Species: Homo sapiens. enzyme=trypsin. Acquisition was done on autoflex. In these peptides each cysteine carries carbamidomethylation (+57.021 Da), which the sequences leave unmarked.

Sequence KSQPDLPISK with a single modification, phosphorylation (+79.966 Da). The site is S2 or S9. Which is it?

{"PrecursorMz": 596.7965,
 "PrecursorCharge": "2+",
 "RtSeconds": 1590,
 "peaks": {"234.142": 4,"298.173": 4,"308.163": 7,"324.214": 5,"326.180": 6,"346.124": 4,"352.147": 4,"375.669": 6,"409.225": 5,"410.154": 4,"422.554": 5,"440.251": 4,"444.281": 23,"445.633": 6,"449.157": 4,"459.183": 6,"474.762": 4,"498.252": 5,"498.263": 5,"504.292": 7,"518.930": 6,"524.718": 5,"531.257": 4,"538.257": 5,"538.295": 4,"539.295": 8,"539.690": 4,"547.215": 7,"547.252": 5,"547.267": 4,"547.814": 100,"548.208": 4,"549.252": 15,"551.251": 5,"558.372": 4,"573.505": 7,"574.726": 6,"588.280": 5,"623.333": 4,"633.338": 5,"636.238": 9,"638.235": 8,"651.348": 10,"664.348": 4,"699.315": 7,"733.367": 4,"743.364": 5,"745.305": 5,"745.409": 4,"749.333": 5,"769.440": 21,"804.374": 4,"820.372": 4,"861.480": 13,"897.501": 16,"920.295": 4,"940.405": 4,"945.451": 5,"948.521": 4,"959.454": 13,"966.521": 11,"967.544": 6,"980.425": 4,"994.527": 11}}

y4 at 444.281, y7 at 769.440 and y8 at 897.501 will fit S2 but will not fit S9. The residue carrying it is S2: KS[Phospho]QPDLPISK.

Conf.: 99%
Fragment ions: 547.814 = precursor-98(2+) | 444.281 = y4 | 769.440 = y7 | 897.501 = y8 | 861.480 = b8-98 | 959.454 = b8 | 966.521 = y9-98 | 651.348 = b6-98 | 636.238 = b5 | 326.180 = b3-98 | 749.333 = b6 | 588.280 = precursor-17(2+) | 538.257 = b5-98 | 474.762 = b9-98(2+) | 623.333 = int. PDLPIS | 234.142 = y2 | 948.521 = b9-98 | 440.251 = y8-18(2+) | 298.173 = int. PIS